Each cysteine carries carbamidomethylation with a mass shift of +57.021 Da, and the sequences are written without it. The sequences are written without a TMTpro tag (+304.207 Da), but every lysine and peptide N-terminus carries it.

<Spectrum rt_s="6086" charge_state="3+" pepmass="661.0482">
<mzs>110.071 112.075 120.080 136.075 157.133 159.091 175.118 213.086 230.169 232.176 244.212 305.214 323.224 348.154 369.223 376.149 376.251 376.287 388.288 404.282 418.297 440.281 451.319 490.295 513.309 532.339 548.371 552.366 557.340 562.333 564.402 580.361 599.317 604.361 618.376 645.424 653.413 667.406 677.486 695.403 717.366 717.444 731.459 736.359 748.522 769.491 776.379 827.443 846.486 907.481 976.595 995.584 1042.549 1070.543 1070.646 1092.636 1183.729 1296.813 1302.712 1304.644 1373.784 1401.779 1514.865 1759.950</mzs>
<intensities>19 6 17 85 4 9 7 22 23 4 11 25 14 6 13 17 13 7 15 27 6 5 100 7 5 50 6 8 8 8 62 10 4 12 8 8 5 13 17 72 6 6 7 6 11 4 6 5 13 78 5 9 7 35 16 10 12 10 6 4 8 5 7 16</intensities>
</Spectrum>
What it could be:
* VQYPDYYAIIK, very high
Modified residues: only the fixed ones
Molecular formula: C83[13C]14H147N15[15N]4O24
Calculated mass: 1980.1217 Da
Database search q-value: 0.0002
Protein match: Protein polybromo-1 (Pbrm1, Q8BSQ9)
Organism: Mus musculus
Measured neutral mass: 1980.123 Da
Order not shown by the fragments: P4-D5
Fragment matches:
imm(Y) 136.08
PD internal 213.09
whole tag 305.21
YPD internal 376.15
a1 376.29
b1 404.28
y1 451.32
b2 532.34
y2 564.40
a3 667.41
y3 677.49
b3 695.40
y4 748.52
b5 907.48
a6 1042.55
b6 1070.54
b8 1304.64

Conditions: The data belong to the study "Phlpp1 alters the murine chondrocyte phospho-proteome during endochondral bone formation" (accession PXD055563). Species of origin: Mus musculus. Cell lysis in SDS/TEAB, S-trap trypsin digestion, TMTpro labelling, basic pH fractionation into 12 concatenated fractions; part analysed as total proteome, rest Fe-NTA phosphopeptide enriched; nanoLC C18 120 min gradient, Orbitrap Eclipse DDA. Protease: trypsin.